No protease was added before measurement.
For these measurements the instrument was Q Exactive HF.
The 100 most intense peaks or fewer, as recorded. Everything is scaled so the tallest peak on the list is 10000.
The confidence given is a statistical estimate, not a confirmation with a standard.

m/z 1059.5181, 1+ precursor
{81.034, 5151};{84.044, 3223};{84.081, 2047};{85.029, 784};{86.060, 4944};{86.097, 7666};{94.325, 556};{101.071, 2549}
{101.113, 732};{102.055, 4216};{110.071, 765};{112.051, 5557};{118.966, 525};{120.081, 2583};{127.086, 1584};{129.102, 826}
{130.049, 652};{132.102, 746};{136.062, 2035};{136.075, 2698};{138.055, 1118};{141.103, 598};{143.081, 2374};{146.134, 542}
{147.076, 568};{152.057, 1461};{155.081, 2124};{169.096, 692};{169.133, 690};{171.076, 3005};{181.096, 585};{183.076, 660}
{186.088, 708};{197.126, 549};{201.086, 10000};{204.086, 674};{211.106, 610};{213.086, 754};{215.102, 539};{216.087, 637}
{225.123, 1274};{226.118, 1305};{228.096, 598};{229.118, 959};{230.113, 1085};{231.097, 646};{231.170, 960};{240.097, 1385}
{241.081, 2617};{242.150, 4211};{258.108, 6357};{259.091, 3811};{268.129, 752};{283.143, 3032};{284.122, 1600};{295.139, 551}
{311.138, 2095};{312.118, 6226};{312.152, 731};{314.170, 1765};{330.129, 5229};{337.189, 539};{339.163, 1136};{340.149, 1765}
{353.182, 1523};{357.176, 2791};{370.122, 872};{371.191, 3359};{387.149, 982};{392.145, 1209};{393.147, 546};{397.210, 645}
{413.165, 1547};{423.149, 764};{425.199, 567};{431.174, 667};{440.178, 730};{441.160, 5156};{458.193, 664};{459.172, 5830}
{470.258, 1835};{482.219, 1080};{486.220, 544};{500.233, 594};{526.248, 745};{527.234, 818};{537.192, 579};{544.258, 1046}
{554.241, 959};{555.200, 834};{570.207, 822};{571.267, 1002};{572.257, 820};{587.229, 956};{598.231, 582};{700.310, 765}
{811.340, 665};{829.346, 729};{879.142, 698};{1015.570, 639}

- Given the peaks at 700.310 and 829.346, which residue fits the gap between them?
  The gap is 129.036, which matches glutamate (E), residue mass 129.043.

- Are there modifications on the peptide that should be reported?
  Modifications to report: none.

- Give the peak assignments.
  132.102 [y(1) +L], 231.170 [y(2) +V], 259.091 [b(2) +EE], 330.129 [b(3) +A], 459.172 [b(4) +E], 572.257 [b(5) +I], 700.310 [b(6) +Q], 829.346 [b(7) +E], 470.258 [y(4)-H2O], 441.160 [b(4)-H2O], 554.241 [b(5)-H2O], 811.340 [b(7)-H2O], 102.055 [a(1)], 231.097 [a(2)], 431.174 [a(4)], 544.258 [a(5)], 314.170 [AEI internal], 339.163 [QEV-H2O internal], 353.182 [EIQ-H2O internal], 357.176 [QEV internal], 371.191 [EIQ internal], 500.233 [EIQE internal], 84.044 [imm(E-H2O)], 86.097 [imm(L/I)], 101.071 [imm(Q)]

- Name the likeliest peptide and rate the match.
  1. EEAEIQEVL - 0.99